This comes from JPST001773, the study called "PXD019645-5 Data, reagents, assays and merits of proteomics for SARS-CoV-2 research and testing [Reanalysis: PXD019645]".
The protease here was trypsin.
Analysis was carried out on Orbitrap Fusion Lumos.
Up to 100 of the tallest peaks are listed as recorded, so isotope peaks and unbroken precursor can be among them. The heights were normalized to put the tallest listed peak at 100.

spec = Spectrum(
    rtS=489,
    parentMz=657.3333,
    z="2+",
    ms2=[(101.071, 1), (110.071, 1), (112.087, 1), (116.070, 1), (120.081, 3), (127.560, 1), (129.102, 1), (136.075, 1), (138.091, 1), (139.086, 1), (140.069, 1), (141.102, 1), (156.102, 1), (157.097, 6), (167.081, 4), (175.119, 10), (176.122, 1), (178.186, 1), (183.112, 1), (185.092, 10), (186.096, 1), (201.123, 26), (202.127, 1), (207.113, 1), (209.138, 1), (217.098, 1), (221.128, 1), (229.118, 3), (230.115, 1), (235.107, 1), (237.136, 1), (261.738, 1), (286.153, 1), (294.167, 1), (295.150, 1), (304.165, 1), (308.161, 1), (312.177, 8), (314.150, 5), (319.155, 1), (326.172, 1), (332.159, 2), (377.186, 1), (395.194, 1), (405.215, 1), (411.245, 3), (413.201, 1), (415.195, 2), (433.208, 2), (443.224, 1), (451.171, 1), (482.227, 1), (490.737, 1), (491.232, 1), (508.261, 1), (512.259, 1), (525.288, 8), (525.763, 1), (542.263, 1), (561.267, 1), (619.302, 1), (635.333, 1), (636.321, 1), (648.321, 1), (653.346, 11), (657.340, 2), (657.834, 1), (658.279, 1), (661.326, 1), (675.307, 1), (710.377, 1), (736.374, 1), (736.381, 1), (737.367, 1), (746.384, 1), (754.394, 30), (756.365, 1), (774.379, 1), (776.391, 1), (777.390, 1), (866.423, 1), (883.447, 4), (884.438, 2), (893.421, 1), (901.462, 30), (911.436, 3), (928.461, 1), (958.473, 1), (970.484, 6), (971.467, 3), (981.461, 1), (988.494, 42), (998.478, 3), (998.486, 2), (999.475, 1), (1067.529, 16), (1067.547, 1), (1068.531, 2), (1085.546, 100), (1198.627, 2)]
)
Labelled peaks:
- 101.07: Imm-Q
- 110.07: Imm-H
- 112.09: Imm-R-NH3
- 120.08: Imm-F
- 157.10: internal PS-CO
- 167.08: internal PS-H2O
- 175.12: y1
- 176.12: y1 M+1
- 185.09: internal PS
- 186.10: internal PS M+1
- 201.12: a2
- 202.13: a2 M+1
- 207.11: internal SF-CO
- 209.14: internal VH-CO
- 217.10: internal SF-H2O
- 229.12: b2
- 230.12: internal TQ
- 235.11: internal SF
- 237.14: internal VH
- 294.17: y2-H2O
- 295.15: y2-NH3
- 308.16: b3-H2O
- 312.18: y2
- 314.15: internal PSF-H2O
- 326.17: b3
- 332.16: internal PSF
- 395.19: b4-H2O
- 411.25: y3
- 413.20: b4
- 433.21: internal PSFT
- 443.22: internal TQNV
- 508.26: y4-NH3
- 525.29: y4
- 542.26: b5-H2O
- 561.27: b10-H2O²⁺
- 636.32: y5-NH3
- 648.32: parent-H2O²⁺
- 653.35: y5
- 675.31: internal PSFTQN
- 736.38: y6-H2O
- 737.37: y6-NH3
- 754.39: y6
- 883.45: y7-H2O
- 884.44: y7-NH3
- 901.46: y7
- 970.48: y8-H2O
- 971.47: y8-NH3
- 988.49: y8
- 1067.53: y9-H2O
- 1068.53: y9-H2O M+1
- 1085.55: y9
- 1198.63: y10
Proposed peptides:
1. DLPSFTQNVHR - almost certain, 99%
Modifications: none
Formula: C57H88N18O18
Calculated monoisotopic mass: 1312.6524 Da
Measured neutral mass: 1312.652 Da